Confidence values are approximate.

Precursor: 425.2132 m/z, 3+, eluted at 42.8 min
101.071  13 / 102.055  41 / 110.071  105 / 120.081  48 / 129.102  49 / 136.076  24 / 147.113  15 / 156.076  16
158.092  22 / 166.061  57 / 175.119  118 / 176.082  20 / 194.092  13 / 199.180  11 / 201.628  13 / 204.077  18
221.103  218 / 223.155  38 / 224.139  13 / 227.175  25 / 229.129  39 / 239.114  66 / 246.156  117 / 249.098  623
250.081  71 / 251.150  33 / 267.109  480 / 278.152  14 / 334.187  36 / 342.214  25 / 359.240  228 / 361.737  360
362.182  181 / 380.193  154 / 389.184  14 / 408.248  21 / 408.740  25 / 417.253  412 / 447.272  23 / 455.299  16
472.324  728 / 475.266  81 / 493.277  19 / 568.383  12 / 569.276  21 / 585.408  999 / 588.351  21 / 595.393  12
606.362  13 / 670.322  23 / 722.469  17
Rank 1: AKGAFETYQMK - probable, 90%
Formula: C57H88N14O17S | Mass error: +0.4 ppm | Explained intensity: 7% | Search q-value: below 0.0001 | Precursor neutral mass: 1272.618 Da
What each peak is: immonium Q at 101.071, immonium E at 102.055, b3-H2O^2+ at 120.081, y1-H2O at 129.102, immonium Y at 136.076, y1 at 147.113, b5-H2O^2+ at 229.129, y2 at 278.152, y3-NH3 at 389.184, a5 at 447.272, b5 at 475.266, y4 at 569.276, y5 at 670.322

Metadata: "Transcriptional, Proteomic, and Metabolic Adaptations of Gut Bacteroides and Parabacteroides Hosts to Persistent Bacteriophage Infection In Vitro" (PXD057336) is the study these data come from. Digestion was done with trypsin. Instrument = Orbitrap Exploris 480; fragmentation = HCD.